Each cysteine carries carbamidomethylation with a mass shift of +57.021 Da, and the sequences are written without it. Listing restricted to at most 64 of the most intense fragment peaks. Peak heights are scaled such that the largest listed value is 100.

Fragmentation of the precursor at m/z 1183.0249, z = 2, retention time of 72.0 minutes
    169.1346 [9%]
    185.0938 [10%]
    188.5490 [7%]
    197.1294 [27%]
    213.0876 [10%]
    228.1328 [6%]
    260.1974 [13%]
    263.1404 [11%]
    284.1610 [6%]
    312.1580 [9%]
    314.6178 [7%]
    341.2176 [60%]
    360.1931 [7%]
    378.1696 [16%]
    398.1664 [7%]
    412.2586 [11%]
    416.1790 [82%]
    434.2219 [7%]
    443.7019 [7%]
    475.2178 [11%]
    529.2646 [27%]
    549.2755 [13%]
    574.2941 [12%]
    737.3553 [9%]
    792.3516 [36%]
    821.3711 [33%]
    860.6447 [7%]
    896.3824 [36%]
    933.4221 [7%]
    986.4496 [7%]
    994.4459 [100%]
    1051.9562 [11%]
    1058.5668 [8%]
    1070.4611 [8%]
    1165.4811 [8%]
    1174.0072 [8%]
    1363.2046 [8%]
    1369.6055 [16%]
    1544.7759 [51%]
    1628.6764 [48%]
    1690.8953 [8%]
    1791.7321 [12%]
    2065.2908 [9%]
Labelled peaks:
260.1974 → y2 +LK
549.2755 → y4 +CE
792.3516 → y6 +NE
1070.4611 → y8 +YD
1369.6055 → y11 +GKN
1628.6764 → y14 +GSD
1791.7321 → y15 +Y
896.3824 → y15++
994.4459 → y17++ +PV
1051.9562 → y18++ +D
263.1404 → b2 +VY
378.1696 → b3 +D
475.2178 → b4 +P
574.2941 → b5 +V
737.3553 → b6 +Y
1174.0072 → prec-H2O++
169.1346 → int. PV-CO
185.0938 → int. DP-CO
197.1294 → int. PV
213.0876 → int. DP
312.1580 → int. DPV
360.1931 → int. PVY
Proposed peptides:
1. VYDPVYGSDGKNYDNECELK [0.99]
Modified residues: only the fixed ones
Formula: C102H149N25O38S
Monoisotopic mass: 2364.0216 Da
Mass error: +5.8 ppm
Backbone bonds with an ion: 10 of 19
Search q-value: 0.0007

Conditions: Sample: Nematostella vectensis. Recorded for this sample: material: whole polyps (3 females pooled); strain: North Carolina population; treatment: control (20 °C, normal conditions). The proteins underwent trypsin digestion. Fragmentation: HCD; instrument: Q Exactive.